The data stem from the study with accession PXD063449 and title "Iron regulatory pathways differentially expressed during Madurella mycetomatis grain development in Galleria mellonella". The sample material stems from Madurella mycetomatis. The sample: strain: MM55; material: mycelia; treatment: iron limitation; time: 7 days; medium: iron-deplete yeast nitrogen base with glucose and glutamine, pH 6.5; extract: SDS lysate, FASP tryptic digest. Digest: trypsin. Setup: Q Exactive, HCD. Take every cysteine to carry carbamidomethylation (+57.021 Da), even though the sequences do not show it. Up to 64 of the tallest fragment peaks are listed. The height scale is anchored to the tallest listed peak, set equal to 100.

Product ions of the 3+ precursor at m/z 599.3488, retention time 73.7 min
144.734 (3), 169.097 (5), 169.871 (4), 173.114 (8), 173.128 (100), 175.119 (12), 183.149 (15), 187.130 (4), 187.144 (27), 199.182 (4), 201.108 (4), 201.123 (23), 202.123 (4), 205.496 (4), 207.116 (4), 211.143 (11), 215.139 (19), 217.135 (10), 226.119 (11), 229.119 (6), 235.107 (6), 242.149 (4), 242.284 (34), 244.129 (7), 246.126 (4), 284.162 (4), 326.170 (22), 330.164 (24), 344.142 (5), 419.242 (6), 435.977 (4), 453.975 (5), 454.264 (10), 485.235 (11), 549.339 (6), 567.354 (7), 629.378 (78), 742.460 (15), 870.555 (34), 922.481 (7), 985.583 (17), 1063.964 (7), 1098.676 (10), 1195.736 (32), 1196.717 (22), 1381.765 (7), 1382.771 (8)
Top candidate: TVTLDAPLDKIPLLMR
Assignment confidence: almost certain, 99%
PTMs: none; Molecular formula: C81H142N20O23S; From protein: alpha-glucosidase (MMYC01_204892, A0A175VZG2); Position in protein: 816-831; Organism: Madurella mycetomatis; Measured neutral mass: 1795.025 Da
Assigned peaks:
144.734 3 unassigned
169.097 5 int. AP
169.871 4 unassigned
173.114 8 unassigned
173.128 100 a2
175.119 12 y1
183.149 15 int. PL-28
187.130 4 unassigned
187.144 27 int. TL-28
199.182 4 unassigned
201.108 4 unassigned
201.123 23 b2
202.123 4 unassigned
205.496 4 unassigned
207.116 4 unassigned
211.143 11 int. PL
215.139 19 int. TL
217.135 10 unassigned
226.119 11 unassigned
229.119 6 int. LD
235.107 6 unassigned
242.149 4 unassigned
242.284 34 unassigned
244.129 7 int. DK
246.126 4 unassigned
284.162 4 b3-18
326.170 22 int. PLD
330.164 24 int. TLD
344.142 5 unassigned
419.242 6 y3
435.977 4 unassigned
453.975 5 unassigned
454.264 10 int. PLDK
485.235 11 unassigned
549.339 6 unassigned
567.354 7 unassigned
629.378 78 y5
742.460 15 y6
870.555 34 y7
922.481 7 unassigned
985.583 17 y8
1063.964 7 unassigned
1098.676 10 y9
1195.736 32 y10
1196.717 22 unassigned
1381.765 7 y12
1382.771 8 y12 13C